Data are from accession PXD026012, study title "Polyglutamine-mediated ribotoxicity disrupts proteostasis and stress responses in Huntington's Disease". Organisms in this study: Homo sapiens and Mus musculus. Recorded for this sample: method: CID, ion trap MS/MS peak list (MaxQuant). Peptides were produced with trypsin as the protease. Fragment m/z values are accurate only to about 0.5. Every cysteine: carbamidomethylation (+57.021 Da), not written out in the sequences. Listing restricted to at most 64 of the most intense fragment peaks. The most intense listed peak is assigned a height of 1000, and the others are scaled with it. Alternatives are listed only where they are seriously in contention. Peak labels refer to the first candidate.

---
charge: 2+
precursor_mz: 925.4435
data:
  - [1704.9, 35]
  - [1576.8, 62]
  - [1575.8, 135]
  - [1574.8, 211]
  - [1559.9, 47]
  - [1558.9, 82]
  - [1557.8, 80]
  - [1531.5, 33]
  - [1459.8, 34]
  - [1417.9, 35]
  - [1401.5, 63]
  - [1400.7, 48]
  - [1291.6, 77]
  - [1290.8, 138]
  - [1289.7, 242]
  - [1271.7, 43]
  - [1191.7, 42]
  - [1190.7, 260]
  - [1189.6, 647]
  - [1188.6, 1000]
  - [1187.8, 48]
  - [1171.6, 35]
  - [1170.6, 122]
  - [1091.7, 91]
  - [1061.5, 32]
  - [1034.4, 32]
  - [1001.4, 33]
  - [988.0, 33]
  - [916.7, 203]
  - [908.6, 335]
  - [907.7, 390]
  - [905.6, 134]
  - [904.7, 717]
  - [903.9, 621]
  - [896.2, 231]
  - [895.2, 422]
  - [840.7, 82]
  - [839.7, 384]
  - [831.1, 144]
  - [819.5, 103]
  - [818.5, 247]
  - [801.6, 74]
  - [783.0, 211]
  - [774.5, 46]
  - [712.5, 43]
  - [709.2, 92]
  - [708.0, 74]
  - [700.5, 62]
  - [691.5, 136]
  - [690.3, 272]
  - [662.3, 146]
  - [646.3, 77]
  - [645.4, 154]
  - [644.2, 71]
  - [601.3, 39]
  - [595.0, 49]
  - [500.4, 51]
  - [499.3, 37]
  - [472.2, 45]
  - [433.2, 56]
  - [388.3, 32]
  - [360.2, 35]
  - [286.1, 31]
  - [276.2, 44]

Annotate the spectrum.
| m/z | ion |
|---|---|
| 1188.6 | y11 |
| 1189.6 | y11 iso1 |
| 839.7 | y15++ |
| 690.3 | y6 |
| 818.5 | y7 |
| 1289.7 | y12 |
| 1574.8 | b14 |
| 783.0 | y14++ |
| 916.7 | prec-H2O++ |
| 645.4 | y12++ or b5-NH3 |
| 662.3 | b5 |
| 1290.8 | y12 iso1 |
| 691.5 | y6 iso1 |
| 1575.8 | b14 iso1 |
| 1170.6 | y11-H2O |
| 819.5 | y7 iso1 |
| 1091.7 | y10 |
| 1558.9 | b14-NH3 iso1 |
| 1557.8 | b14-NH3 |
| 801.6 | y7-NH3 |
| 644.2 | b5-H2O |
| 700.5 | y13-H2O++ |
| 433.2 | b3 |
| 595.0 | y11++ |
| 1400.7 | y13-NH3 |
| 276.2 | y2 |
| 1271.7 | y12-H2O |
| 1417.9 | y13 |
| 1459.8 | b13 |
| 1034.4 | y9 |
| 286.1 | b2 |

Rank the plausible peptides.
(carb)-ELFQTPGTDKPTTDEK (90%)

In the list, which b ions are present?
b2, b3, b5, b13 and b14.

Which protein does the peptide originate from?
Proliferation marker protein Ki-67 (MKI67, P46013, Homo sapiens), residues 2321 to 2336.